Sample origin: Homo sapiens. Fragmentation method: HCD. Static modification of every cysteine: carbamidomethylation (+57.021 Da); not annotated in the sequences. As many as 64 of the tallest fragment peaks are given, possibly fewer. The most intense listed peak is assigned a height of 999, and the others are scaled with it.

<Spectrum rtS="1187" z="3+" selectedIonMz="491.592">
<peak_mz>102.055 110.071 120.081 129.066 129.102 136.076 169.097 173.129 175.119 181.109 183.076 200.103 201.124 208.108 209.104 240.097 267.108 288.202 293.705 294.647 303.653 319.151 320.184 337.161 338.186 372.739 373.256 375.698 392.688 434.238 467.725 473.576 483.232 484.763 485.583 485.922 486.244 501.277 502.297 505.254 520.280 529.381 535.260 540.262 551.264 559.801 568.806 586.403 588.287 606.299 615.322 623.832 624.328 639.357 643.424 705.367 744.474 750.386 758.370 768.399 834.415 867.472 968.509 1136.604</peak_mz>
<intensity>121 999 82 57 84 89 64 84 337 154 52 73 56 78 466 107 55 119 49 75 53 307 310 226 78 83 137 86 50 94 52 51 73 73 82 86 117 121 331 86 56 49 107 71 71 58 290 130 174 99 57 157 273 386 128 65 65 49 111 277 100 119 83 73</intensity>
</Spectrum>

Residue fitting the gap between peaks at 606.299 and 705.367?
Observed difference: 99.068. Matching residue: valine (V). Residue mass: 99.068.

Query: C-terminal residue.
That is arginine (R).

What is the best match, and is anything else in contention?
HAQPATVEHEVVR
Match confidence: very strong

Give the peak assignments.
y_1 +R at 175.119 | y_3 +VV at 373.256 | y_4 +E at 502.297 | y_5 +H at 639.357 | y_5^2 at 320.184 | y_6 +E at 768.399 | y_7 +V at 867.472 | y_7^2 at 434.238 | y_8 +T at 968.509 | y_8^2 at 484.763 | y_9^2 +A at 520.280 | y_10 +P at 1136.604 | y_10^2 at 568.806 | b_2 +HA at 209.104 | b_3 +Q at 337.161 | b_5 +PA at 505.254 | b_6 +T at 606.299 | b_6^2 at 303.653 | b_7 +V at 705.367 | b_8 +E at 834.415 | y_6-H2O at 750.386 | y_6-H2O^2 at 375.698 | y_10-H2O^2 at 559.801 | y_11-H2O^2 at 623.832 | y_11-NH3^2 at 624.328 | b_3-H2O at 319.151 | b_6-H2O at 588.287 | b_6-H2O^2 at 294.647 | a_2 at 181.109 | internal-PA at 169.097 | internal-TV-CO at 173.129 | internal-AQ at 200.103 | internal-TV at 201.124 | internal-EH at 267.108 | Imm-E at 102.055 | Imm-H at 110.071

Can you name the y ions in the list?
y1, y3, y4, y5, y6, y7, y8, y9 and y10.

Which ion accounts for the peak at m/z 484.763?
At m/z 484.763 the ion is y_8^2, which denotes the last 8 residues (TVEHEVVR), charge 2+.

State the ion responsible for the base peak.
m/z 110.071 is identified as Imm-H, representing the immonium ion of histidine.

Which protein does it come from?
Protein naked cuticle homolog 2 (NKD2, Q969F2), residues 400 to 412.